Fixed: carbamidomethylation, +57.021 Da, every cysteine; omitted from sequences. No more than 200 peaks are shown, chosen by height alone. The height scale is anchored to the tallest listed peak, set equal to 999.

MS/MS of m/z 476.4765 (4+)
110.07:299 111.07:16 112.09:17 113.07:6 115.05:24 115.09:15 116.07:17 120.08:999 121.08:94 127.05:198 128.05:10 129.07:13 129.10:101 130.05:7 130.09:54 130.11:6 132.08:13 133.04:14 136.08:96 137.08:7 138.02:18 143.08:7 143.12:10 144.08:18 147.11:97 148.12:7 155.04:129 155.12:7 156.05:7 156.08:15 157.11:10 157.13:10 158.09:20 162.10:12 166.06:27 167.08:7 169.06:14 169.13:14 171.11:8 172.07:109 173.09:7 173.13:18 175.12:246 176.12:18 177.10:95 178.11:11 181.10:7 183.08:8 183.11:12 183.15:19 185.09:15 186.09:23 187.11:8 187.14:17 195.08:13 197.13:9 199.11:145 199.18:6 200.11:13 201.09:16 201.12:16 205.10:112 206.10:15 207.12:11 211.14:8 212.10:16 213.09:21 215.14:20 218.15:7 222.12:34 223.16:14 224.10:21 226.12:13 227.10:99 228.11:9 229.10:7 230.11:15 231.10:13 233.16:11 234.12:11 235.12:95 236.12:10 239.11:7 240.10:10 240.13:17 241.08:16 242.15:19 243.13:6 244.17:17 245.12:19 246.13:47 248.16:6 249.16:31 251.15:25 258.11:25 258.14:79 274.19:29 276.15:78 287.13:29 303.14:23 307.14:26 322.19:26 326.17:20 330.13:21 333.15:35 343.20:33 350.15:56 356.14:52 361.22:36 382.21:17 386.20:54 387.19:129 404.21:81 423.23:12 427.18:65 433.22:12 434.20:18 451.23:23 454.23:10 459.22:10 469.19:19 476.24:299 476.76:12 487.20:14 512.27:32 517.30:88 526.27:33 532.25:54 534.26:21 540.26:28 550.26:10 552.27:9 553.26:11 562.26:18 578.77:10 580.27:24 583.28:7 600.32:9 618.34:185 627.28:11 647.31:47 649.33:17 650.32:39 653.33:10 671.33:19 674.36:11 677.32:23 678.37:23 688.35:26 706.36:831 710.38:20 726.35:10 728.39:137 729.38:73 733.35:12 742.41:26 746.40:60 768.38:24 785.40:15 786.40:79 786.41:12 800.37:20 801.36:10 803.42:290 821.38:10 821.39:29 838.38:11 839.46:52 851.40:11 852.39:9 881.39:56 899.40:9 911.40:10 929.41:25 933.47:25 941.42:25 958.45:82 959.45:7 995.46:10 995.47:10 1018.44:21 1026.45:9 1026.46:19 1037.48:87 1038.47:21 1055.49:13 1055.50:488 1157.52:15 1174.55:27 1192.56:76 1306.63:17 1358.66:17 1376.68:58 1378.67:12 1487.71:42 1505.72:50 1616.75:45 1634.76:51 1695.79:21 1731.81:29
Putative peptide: GNPEEALHPHDYRPDR
Certainty: 99%
PTMs: none | Calculated mass: 1901.8769 Da | Precursor error: +0.0 ppm | Order taken from the database: G1-N2, Y12-D15
Peak labels:
ion	m/z
imm H	110.07
imm H 13C	111.07
imm R-17	112.09
imm Y	136.08
imm Y 13C	137.08
a2	144.08
b2-17	155.04
b2-17 13C	156.05
y1-18	157.11
y1-17	158.09
b2	172.07
y1	175.12
y1 13C	176.12
internal ALH	322.19
internal EEA	330.13
internal PHD	350.15
internal PEE	356.14
internal PEEA	427.18
internal EALH	451.23
internal HPHD	487.20
y4-17	526.27
internal DYRP	532.25
internal PEEAL	540.26
y10(2+)	653.33
internal PEEALH	677.32
y5-18	688.35
y5	706.36
y6	821.39
y7-17	941.42
y7	958.45
y7 13C	959.45
y8-18	1037.48
y8	1055.50
y9-18	1174.55
y9	1192.56
y11-18	1358.66
y11	1376.68
y12-18	1487.71
y12	1505.72
y13-18	1616.75
y13	1634.76
y14	1731.81

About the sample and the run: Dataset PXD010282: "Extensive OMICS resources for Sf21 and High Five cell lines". Species listed for the study: Spodoptera frugiperda and Trichoplusia ni. Proteogenomic resource study building genome assemblies and gene predictions for the insect cell lines Sf21 (Spodoptera frugiperda) and High Five (Trichoplusia ni). Deep proteomes of each cell line were acquired to validate predicted genes; there is no experimental treatment. Recorded for this sample: strain: Sf21; material: cells; extract: tryptic peptides, high pH reversed-phase prefractionated; method: MaxQuant Andromeda peak list, HCD FTMS. Enzymatic digestion was performed using trypsin. Multiply charged fragments may be listed at their singly charged m/z, since the data were charge-deconvoluted.